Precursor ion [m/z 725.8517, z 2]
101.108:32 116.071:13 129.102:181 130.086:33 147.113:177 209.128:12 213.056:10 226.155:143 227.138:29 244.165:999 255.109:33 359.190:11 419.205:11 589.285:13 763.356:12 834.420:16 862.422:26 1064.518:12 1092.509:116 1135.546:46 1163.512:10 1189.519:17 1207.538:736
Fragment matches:
m/z 147.11: y1
m/z 244.17: y2
m/z 359.19: y3
m/z 589.29: y5
m/z 419.21: b3
m/z 763.36: b6
m/z 862.42: b7
m/z 1092.51: b9
m/z 1207.54: b10
m/z 129.10: y1-H2O
m/z 130.09: y1-NH3
m/z 226.16: y2-H2O
m/z 227.14: y2-NH3
m/z 255.11: b2-NH3
m/z 1189.52: b10-H2O
m/z 834.42: a7
m/z 1064.52: a9
m/z 101.11: immonium K
Candidates, best first:
  DRFWTGVTEDPK, 0.99
PTMs: none
Mass error: +0.0 ppm
Bonds covered: 6 of 11
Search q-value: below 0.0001

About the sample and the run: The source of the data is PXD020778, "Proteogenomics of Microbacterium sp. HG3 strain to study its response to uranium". The sample derives from Microbacterium sp. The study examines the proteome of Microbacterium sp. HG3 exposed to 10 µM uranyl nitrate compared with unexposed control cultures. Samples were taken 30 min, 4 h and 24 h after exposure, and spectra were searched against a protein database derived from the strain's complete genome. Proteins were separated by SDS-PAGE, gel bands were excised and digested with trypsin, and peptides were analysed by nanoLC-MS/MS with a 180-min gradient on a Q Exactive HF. The sample: strain: HG3. Protease used: trypsin. The mass spectrometer was Q Exactive HF.